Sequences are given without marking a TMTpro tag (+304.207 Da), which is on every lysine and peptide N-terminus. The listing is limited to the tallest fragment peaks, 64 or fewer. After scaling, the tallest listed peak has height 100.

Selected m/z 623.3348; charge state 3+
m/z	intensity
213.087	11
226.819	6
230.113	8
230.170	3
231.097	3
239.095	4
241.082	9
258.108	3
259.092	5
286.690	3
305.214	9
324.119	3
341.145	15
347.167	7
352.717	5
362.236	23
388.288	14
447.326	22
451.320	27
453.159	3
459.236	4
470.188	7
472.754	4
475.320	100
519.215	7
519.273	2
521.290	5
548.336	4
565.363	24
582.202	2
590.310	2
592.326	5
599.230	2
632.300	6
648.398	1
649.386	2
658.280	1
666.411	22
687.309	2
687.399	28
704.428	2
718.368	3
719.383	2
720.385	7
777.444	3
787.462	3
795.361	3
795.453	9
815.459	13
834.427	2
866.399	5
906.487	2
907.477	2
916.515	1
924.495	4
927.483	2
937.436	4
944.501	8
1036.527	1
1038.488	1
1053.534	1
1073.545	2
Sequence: GIPDQEEETNK (prob. 99%)
Precursor error: +0.3 ppm
Share of listed intensity explained: 76%
Backbone bonds with an ion: 9 of 10
Precursor neutral mass: 1866.983 Da
Specificity: one end was not made by the enzyme
Residues whose order the peaks leave open: P3-D4
Fragment ions:
y(1) 451.320
y(2) 565.363
y(3) 666.411
y(4) 795.453
y(5) 924.495
y(6) 1053.534
b(1) 362.236
b(2) 475.320
b(4) 687.399
b(5) 815.459
b(6) 944.501
b(7) 1073.545
y(2)-NH3 548.336
y(3)-H2O 648.398
y(3)-NH3 649.386
y(4)-H2O 777.444
y(5)-H2O 906.487
y(5)-NH3 907.477
b(6)-NH3 927.483
a(2) 447.326
a(5) 787.462
PD internal 213.087
QE-CO internal 230.113
ET internal 231.097
EE-H2O internal 241.082
QE internal 258.108
EE internal 259.092
PDQ internal 341.145
PDQE internal 470.188
PDQEE internal 599.230
cleaved tag 305.214

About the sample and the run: Enzyme used for proteolysis: trypsin. Spectrometer: Orbitrap Fusion Lumos.